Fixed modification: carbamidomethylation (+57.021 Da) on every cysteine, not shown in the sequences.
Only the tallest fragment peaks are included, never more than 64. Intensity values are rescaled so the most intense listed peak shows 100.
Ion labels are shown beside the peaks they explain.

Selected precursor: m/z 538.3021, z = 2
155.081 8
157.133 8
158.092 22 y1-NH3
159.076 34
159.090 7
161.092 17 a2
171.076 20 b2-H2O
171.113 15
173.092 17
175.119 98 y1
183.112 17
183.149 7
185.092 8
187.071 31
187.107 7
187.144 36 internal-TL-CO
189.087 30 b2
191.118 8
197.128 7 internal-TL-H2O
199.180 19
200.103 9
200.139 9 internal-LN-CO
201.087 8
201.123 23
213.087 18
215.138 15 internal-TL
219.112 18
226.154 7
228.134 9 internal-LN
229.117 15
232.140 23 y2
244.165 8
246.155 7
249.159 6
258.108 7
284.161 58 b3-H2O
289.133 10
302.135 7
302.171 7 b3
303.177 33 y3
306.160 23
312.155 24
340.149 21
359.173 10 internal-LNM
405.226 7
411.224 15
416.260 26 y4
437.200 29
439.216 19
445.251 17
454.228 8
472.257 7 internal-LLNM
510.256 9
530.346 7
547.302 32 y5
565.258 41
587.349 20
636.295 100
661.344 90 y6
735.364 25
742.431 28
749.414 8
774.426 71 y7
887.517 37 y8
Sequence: STLLNMLAGR - confident, 99%
Mods: none; Elemental formula: C45H82N14O14S; Monoisotopic mass: 1074.5856 Da; Mass error: +3.8 ppm; Intensity explained: 47%; Bond coverage: 8 of 9; Protein's organism: Ruegeria pomeroyi; Measured neutral mass: 1074.590 Da

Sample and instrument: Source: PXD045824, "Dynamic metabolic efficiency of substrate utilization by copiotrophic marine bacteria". Organisms in this study: Alteromonas macleodii and Ruegeria pomeroyi DSS-3. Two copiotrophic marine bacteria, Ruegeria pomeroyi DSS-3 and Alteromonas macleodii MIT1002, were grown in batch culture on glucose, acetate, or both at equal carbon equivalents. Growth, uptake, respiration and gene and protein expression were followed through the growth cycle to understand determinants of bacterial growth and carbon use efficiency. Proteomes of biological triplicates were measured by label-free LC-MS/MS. Sample conditions: strain: DSS-3; material: cells; medium: acetate. The proteins were cleaved with trypsin. Spectra were acquired on Orbitrap Fusion.